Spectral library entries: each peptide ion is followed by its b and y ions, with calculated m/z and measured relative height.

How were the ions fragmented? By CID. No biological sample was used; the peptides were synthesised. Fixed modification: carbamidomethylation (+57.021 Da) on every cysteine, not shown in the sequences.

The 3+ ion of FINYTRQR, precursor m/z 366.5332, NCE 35
152.092  1% (y2 2+)
175.119  7% (y1)
230.143  2% (y3 2+)
261.160  17% (b2)
303.178  2% (y2)
362.198  4% (y5 2+)
375.203  2% (b3)
398.211  2% (b6 2+)
419.220  100% (y6 2+)
459.279  1% (y3)
462.240  3% (b7 2+)
475.762  14% (y7 2+)
538.266  1% (b4)
560.326  1% (y4)
639.314  1% (b5)
723.390  1% (y5)
795.415  1% (b6)

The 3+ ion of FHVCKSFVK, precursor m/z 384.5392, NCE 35
143.071  3% (b2 2+)
147.113  30% (y1)
192.605  1% (b3 2+)
197.128  5% (y3 2+)
240.644  9% (y4 2+)
246.181  9% (y2)
285.135  73% (b2)
304.692  6% (y5 2+)
336.668  8% (b5 2+)
380.184  1% (b6 2+)
384.203  1% (b3)
393.250  11% (y3)
434.241  100% (y7 2+)
453.718  12% (b7 2+)
480.282  39% (y4)
502.771  57% (y8 2+)
503.252  63% (b8 2+)
544.234  14% (b4)
608.377  8% (y5)
672.329  7% (b5)
759.361  1% (b6)
768.407  3% (y6)
867.476  1% (y7)
906.429  1% (b7)
1004.535  1% (y8)

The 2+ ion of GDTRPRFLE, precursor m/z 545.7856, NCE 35
173.056  1% (b2)
261.145  1% (y2)
264.132  1% (b5 2+)
274.103  1% (b3)
331.187  1% (y5 2+)
342.183  1% (b6 2+)
408.213  1% (y3)
409.238  1% (y6 2+)
415.717  1% (b7 2+)
430.204  1% (b4)
459.761  100% (y7 2+)
472.259  6% (b8 2+)
517.275  1% (y8 2+)
527.257  3% (b5)
564.314  1% (y4)
661.367  3% (y5)
683.358  1% (b6)
817.468  1% (y6)
830.427  2% (b7)
918.516  1% (y7)
943.511  2% (b8)